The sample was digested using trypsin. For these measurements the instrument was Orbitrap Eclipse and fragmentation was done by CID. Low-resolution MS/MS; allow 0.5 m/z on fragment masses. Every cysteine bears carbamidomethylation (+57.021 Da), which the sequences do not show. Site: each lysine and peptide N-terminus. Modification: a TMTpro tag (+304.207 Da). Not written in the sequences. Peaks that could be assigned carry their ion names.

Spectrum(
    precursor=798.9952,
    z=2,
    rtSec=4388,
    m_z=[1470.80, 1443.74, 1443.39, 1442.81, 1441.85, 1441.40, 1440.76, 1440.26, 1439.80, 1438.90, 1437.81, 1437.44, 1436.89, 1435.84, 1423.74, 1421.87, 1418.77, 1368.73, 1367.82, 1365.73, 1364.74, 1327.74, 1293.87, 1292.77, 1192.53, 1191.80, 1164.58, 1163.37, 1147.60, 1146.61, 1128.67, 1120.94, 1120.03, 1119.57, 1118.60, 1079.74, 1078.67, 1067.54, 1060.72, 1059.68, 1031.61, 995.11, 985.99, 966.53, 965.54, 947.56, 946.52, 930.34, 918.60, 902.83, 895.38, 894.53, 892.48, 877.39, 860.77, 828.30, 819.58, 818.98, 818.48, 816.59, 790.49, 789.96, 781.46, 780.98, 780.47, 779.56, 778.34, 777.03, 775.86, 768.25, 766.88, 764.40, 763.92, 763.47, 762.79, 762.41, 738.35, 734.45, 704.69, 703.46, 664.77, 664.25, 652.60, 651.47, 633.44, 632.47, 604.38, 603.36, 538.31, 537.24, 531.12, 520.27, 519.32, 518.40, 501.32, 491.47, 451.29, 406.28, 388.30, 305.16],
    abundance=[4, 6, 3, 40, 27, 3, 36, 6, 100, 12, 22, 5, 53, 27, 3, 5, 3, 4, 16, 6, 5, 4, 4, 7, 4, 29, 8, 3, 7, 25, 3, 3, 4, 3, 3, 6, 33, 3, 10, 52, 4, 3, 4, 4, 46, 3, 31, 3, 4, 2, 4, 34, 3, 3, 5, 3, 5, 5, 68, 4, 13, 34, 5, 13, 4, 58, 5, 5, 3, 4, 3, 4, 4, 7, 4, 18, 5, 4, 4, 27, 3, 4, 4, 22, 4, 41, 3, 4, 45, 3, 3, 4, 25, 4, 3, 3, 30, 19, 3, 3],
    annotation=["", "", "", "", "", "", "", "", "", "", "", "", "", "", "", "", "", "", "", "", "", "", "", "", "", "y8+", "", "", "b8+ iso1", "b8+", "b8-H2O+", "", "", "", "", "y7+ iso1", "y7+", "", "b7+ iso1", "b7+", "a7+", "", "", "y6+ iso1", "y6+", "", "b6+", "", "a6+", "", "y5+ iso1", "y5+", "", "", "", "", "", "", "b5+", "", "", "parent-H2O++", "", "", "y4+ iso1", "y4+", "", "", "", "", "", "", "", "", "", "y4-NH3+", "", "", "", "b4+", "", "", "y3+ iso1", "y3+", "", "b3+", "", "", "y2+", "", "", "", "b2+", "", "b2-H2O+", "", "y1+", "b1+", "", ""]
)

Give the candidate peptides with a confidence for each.
TLLADQLSK [0.99]

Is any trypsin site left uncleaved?
None.